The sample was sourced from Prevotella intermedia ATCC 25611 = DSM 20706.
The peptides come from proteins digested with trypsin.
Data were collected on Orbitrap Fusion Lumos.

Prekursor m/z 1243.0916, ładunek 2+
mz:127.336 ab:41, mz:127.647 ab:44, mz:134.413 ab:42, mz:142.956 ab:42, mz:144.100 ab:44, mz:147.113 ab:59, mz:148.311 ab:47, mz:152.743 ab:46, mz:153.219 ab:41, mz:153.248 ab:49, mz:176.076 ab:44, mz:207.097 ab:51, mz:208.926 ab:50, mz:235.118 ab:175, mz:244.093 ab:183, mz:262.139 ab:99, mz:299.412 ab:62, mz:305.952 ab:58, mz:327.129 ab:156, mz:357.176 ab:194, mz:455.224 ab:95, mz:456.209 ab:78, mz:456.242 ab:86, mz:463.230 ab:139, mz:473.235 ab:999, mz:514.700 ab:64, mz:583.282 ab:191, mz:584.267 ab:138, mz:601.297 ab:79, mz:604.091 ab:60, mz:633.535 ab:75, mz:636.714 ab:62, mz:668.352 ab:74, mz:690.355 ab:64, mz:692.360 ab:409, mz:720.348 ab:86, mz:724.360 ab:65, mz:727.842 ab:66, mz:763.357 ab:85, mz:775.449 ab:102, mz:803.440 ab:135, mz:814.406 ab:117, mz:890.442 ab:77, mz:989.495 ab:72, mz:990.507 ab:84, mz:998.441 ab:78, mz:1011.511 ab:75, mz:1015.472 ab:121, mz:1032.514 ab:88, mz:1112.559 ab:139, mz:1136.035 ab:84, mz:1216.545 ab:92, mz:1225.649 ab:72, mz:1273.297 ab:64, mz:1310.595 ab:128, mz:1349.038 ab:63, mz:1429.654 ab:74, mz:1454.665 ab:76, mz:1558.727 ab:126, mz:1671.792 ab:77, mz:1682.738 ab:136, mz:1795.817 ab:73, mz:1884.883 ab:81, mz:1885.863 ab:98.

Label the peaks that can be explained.
y1 +K 147.113
y2 +D 262.139
y4 +PN 473.235
y5 +Q 601.297
y7 +NV 814.406
y9 +AF 1032.514
y11 +YD 1310.595
y14 +DAW 1682.738
y15 +I 1795.817
y17²⁺ +PH 1015.472
y20²⁺ +GAL 1136.035
b5 456.242
b7 +PH 690.355
b8 +I 803.440
b10 +DA 989.495
b15 1671.792
b17 +NV 1884.883
y4-H2O 455.224
y4-NH3 456.209
y5-H2O 583.282
y5-NH3 584.267
a8 775.449
int(PH) 235.118
int(N(deam)GA) 244.093
int(PND) 327.129
int(N(deam)GAL) 357.176
int(PHID) 463.230
int(PHIDAW) 720.348

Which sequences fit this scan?
VN(deam)GALPHIDAWYDAFNVQPNDK
Match confidence: 0.95